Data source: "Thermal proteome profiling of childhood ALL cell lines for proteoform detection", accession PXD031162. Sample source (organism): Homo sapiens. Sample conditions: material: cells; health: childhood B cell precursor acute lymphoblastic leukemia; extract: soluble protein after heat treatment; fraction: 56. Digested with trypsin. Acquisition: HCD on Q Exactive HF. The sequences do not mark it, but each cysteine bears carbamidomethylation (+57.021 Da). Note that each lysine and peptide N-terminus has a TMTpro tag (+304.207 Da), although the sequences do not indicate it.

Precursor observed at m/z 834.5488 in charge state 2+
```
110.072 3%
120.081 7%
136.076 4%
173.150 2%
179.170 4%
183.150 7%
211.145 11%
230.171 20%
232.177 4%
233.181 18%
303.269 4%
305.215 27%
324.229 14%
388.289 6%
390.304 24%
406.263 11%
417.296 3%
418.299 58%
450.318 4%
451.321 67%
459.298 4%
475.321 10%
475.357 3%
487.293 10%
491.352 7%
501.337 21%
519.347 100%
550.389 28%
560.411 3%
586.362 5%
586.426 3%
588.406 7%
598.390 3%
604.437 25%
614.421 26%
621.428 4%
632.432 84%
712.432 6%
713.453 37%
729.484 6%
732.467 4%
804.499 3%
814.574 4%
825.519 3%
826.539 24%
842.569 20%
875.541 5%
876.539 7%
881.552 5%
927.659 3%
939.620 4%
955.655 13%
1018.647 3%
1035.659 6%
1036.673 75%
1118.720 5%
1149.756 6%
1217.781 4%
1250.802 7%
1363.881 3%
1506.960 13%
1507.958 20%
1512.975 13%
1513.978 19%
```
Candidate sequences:
1) LTIPILYVK - highly likely, 90%
Elemental formula: C69[13C]14H140N12[15N]4O18
Theoretical neutral mass: 1667.0883 Da
Mass error: -3.1 ppm
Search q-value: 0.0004
Protein match: Glycogen synthase kinase-3 alpha (GSK3A, P49840)
Order not fixed by the main ion series: none
Annotated peaks: y_1 +K (451.321), y_2 +V (550.389), y_3 +Y (713.453), y_4 +L (826.539), y_5 +I (939.620), y_6 +P (1036.673), y_7 +I (1149.756), y_8 +T (1250.802), b_1 +L (418.299), b_2 +T (519.347), b_3 +I (632.432), b_4 +P (729.484), b_5 +I (842.569), b_6 +L (955.655), b_7 +Y (1118.720), b_8 +V (1217.781), b_2-H2O (501.337), b_3-H2O (614.421), a_1 (390.304), a_2 (491.352), a_3 (604.437), a_5 (814.574), a_6 (927.659), internal IP-CO (183.150), internal IP (211.145), internal IPI (324.229), internal PILY (487.293), internal PILYV (586.362), Y immonium (136.076), cleaved tag (305.215)